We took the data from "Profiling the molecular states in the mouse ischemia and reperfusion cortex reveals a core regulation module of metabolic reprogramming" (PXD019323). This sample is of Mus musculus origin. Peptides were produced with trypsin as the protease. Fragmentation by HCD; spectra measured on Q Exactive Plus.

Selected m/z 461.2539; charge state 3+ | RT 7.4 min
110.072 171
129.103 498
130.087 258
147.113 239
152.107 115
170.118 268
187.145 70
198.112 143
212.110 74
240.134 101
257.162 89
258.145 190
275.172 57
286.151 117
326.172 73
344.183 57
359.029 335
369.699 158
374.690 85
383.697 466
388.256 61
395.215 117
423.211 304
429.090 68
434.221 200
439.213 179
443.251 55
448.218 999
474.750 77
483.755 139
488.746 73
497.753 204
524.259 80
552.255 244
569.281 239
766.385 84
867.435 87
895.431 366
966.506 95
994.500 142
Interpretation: REHEK(hib)EVLQK, probability 0.90
Mods: hydroxyisobutyrylation on K5
Calculated mass: 1380.7361 Da
Mass error: +2.7 ppm
Matched intensity: 74%
Bonds covered: 8 of 9
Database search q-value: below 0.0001
Protein: Stathmin (Stmn1, P54227)
Position in protein: 76-85
Protein's organism: Mus musculus
Interpreted peaks:
110.072 171 imm. H
129.103 498 y1-H2O
130.087 258 y1-NH3
147.113 239 y1
152.107 115 ?
170.118 268 ?
187.145 70 ?
198.112 143 ?
212.110 74 b3^2+
240.134 101 ?
257.162 89 y2-H2O
258.145 190 y2-NH3
275.172 57 y2
286.151 117 b2
326.172 73 internal EK(hib)-H2O
344.183 57 internal EK(hib)
359.029 335 ?
369.699 158 ?
374.690 85 b5-H2O^2+
383.697 466 b5^2+
388.256 61 y3
395.215 117 a3
423.211 304 b3
429.090 68 ?
434.221 200 ?
439.213 179 b6-H2O^2+
443.251 55 internal K(hib)EV
448.218 999 b6^2+
474.750 77 ?
483.755 139 ?
488.746 73 b7-H2O^2+
497.753 204 b7^2+
524.259 80 a4
552.255 244 b4
569.281 239 ?
766.385 84 b5
867.435 87 a6
895.431 366 b6
966.506 95 a7
994.500 142 b7